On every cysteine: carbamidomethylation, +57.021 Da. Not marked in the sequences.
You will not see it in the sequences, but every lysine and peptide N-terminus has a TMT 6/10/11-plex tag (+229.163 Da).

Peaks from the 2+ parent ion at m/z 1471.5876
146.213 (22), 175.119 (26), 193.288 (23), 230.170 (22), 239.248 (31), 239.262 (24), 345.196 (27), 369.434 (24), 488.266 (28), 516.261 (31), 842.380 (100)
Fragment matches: y1+ = 175.119; whole tag = 230.170; b1+ = 345.196; a4+ = 488.266; b4+ = 516.261; b8+ = 842.380
Leading candidate: DGGGPGGDYAAMGACPASEQGY[+79.9663]EEMR - less likely, 30% / DGGGPGGDYAAMGACPAS[+79.9663]EQGYEEMR - less likely, 15% / DGGGPGGDY[+79.9663]AAMGACPASEQGYEEMR - less likely, 15% / something unlisted - about even, 40%
Positional isomers that this scan does not fully resolve.

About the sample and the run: Derived from Homo sapiens. The study examines tyrosine kinase signaling networks downstream of HER2 inhibition in HER2-positive breast cancer cells, using a HER2-targeting DARPin, to look for a common adaptive response program. Phosphotyrosine peptides were enriched and quantified label-free by LC-MS. Conditions of this sample: material: epithelial cells; health: HER2-positive breast cancer; extract: phosphotyrosine immunoprecipitation and IMAC phosphopeptide enrichment. The digesting enzyme was trypsin. Peptides were fragmented with HCD and the spectra were recorded on Q Exactive.